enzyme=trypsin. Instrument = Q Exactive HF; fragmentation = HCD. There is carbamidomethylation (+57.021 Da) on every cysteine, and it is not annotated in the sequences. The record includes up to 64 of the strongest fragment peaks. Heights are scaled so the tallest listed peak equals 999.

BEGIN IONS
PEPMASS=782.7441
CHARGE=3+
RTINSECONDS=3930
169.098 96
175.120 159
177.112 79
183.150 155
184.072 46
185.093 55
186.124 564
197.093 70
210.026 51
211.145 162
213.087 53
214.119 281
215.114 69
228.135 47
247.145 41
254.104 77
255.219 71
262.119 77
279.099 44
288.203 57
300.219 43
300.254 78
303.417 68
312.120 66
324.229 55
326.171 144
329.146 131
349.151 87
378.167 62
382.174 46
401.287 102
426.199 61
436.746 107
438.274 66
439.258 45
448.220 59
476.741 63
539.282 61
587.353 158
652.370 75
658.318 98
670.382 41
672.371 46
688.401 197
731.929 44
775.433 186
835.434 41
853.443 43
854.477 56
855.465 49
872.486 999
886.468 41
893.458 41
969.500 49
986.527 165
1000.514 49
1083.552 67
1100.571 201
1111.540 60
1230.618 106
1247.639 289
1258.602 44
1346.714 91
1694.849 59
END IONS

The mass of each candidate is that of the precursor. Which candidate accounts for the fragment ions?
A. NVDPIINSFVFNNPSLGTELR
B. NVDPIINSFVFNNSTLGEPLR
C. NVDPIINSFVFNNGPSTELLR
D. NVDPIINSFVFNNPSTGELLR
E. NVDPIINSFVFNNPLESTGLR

Final answer: D, NVDPIINSFVFNNPSTGELLR.

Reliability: 0.99
Peak annotations: y8 at 872.486, a2 at 186.124, y11 at 1247.639, b2 at 214.119, y10 at 1100.571, y6 at 688.401, y7 at 775.433, y9 at 986.527, int PI at 211.145, y1 at 175.120, y5 at 587.353, int PI-CO at 183.150, int DPI at 326.171, b3 at 329.146, y8 2+ at 436.746, y11-NH3 at 1230.618, y3 at 401.287, y12 at 1346.714, int NSF at 349.151, int FN at 262.119, b6 at 652.370, b2-NH3 at 197.093, y10-NH3 at 1083.552, int PIIN at 438.274, b3-NH3 at 312.120, b4 at 426.199, b5 at 539.282, int NSFV at 448.220, y15 at 1694.849, y2 at 288.203, y8-H2O at 854.477, int PS at 185.093, int PII at 324.229, int DP at 213.087, y9-NH3 at 969.500, b9 at 1000.514, y8-NH3 at 855.465, int IN at 228.135, int PIINSF at 672.371, int DPII at 439.258, b8 at 853.443, int FV at 247.145, b8-H2O at 835.434